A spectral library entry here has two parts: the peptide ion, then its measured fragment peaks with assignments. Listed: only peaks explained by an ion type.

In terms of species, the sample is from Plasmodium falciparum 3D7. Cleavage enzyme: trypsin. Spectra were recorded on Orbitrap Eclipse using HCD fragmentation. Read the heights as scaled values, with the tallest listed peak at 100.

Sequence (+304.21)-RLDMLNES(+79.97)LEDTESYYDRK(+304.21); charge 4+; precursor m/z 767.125
136.076 | 47% <Imm-Y>
244.093 | 12% <internal NE>
304.214 | 38% <y2^2>
345.217 | 100% <b3^2>
410.737 | 15% <b4^2>
451.321 | 49% <y1>
467.279 | 13% <b5^2>
524.301 | 19% <b6^2>
568.307 | 14% <y6^2>
568.809 | 17% <y6^2+i>
588.822 | 21% <b7^2>
623.333 | 35% <b8-H3PO4^2>
672.400 | 28% <b3-NH3>
679.875 | 23% <b9-H3PO4^2>
683.353 | 27% <y8^2>
689.427 | 15% <b3>
705.423 | 13% <y3-NH3>
740.867 | 10% <y9^2>
741.368 | 13% <y9^2+i>
742.631 | 30% <p-H3PO4^4>
742.882 | 73% <p-H3PO4^4+i>
743.133 | 97% <p-H3PO4^4+2i>
744.398 | 13% <b10-H3PO4^2>
801.910 | 26% <b11-H3PO4^2>
802.411 | 30% <b11-H3PO4^2+i>
803.441 | 19% <b4-NH3>
805.388 | 14% <y10^2>
861.928 | 12% <y11^2>
868.485 | 11% <y4-NH3>
896.440 | 9% <y12-H3PO4^2>
896.941 | 12% <y12-H3PO4^2+i>
960.963 | 9% <y13-H3PO4^2>
1326.620 | 12% <b8-NH3>
Confidence: almost certain, 99%

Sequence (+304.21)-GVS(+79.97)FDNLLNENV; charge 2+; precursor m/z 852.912
120.081 | 23% <Imm-F>
215.103 | 18% <y2-NH3>
232.129 | 16% <y2>
305.214 | 32% <whole tag>
343.162 | 10% <y3-H2O>
357.177 | 9% <internal LNE>
358.136 | 10% <internal NEN>
362.236 | 25% <b1>
433.310 | 11% <a2>
461.305 | 41% <b2>
530.326 | 28% <b3-H3PO4>
677.395 | 21% <b4-H3PO4>
792.422 | 52% <b5-H3PO4>
890.401 | 10% <b5>
906.465 | 100% <b6-H3PO4>
1004.441 | 34% <b6>
1019.549 | 48% <b7-H3PO4>
1117.522 | 6% <b7>
1132.635 | 14% <b8-H3PO4>
1246.675 | 6% <b9-H3PO4>
Confidence: almost certain, 99%

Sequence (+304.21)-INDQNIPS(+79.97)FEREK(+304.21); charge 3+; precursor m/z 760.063
305.214 | 81% <whole tag>
368.735 | 12% <y3^2>
390.304 | 28% <a1>
418.299 | 62% <b1>
451.320 | 82% <y1>
506.791 | 10% <y5^2>
532.342 | 23% <b2>
580.363 | 19% <y2>
589.829 | 32% <y7-H3PO4^2>
590.330 | 44% <y7-H3PO4^2+i>
647.369 | 92% <b3>
767.422 | 12% <y10-H3PO4^2>
775.427 | 27% <b4>
889.470 | 63% <b5>
1002.545 | 29% <b6>
1178.649 | 78% <y7-H3PO4>
1179.651 | 100% <y7-H3PO4+i>
Confidence: almost certain, 99%